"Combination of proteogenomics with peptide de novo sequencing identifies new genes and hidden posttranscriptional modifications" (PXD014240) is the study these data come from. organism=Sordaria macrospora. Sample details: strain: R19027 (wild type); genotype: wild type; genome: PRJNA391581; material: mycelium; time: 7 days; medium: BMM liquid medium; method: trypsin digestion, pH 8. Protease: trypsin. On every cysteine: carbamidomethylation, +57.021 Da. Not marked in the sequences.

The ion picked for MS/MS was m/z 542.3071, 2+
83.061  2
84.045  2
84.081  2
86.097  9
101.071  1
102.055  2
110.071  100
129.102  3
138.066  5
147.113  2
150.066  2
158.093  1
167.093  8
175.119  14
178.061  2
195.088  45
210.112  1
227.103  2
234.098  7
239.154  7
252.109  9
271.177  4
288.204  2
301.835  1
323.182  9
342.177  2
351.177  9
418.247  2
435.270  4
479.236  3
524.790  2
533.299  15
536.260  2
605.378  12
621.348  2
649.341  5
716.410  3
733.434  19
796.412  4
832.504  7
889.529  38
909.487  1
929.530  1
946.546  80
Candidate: HGGVQGIFLR
How sure: 99%
Modifications: none
Elemental formula: C49H78N16O12
Error: +1.0 ppm
Explained intensity: 92%
Backbone bonds with an ion: 9 of 9
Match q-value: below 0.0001
Protein's organism: Sordaria macrospora
Neutral mass: 1082.600 Da
Residues whose order the peaks leave open: none
Peaks accounted for:
84.045,immonium Q-NH3
86.097,immonium L/I
101.071,immonium Q
110.071,immonium H
158.093,y1-NH3
167.093,a2
175.119,y1
195.088,b2
234.098,b3-H2O
252.109,b3
271.177,y2-NH3
288.204,y2
323.182,a4
342.177,GGVQ internal
351.177,b4
418.247,y3-NH3
435.270,y3
479.236,b5
533.299,prec-H2O++
536.260,b6
605.378,y5
621.348,a7
649.341,b7
716.410,y6-NH3
733.434,y6
796.412,b8
832.504,y7
889.529,y8
909.487,b9
946.546,y9